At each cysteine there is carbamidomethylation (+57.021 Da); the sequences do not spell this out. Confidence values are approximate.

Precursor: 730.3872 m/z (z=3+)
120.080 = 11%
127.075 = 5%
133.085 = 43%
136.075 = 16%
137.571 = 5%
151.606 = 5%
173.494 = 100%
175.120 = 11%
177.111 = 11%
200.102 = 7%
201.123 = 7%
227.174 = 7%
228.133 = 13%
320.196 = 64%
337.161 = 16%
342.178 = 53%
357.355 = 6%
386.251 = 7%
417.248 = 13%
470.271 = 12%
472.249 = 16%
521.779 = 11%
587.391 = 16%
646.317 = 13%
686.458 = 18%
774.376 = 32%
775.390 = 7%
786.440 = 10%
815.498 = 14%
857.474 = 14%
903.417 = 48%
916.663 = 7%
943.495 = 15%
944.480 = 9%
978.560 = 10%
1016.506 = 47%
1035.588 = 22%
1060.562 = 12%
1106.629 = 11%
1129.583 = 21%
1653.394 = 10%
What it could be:
- VQSGLDLFTVLLEQNDLER (0.90)
Elemental formula: C96H157N25O33; Precursor mass error: +1.0 ppm; Backbone bonds with an ion: 8 of 18; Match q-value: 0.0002; From protein: FAS-associated death domain protein (Fadd, Q61160); Protein's organism: Mus musculus; Neutral mass: 2188.140 Da; Order not shown by the fragments: V1-Q2, S3-V10, N15-D16, L17-E18
Annotated peaks: 175.120 y1, 417.248 y3, 646.317 y5, 774.376 y6, 903.417 y7, 1016.506 y8, 1129.583 y9, 228.133 b2, 1060.562 b10, 786.440 y13-H2O^2, 943.495 b9-H2O, 944.480 b9-NH3, 120.080 imm F
Further peaks fit a co-eluting peptide: TGLTTLAQAVQAGYEVTVLVR [z=3] - 587.391 y5, 686.458 y6, 815.498 y7, 857.474 b9, 978.560 y8, 1035.588 y9, 1106.629 y10

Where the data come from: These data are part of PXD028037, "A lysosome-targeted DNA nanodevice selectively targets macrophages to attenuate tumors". The sample was sourced from Mus musculus. Proteins were subjected to digestion with trypsin. Instrument used: Orbitrap Fusion Lumos. Fragmentation used: HCD.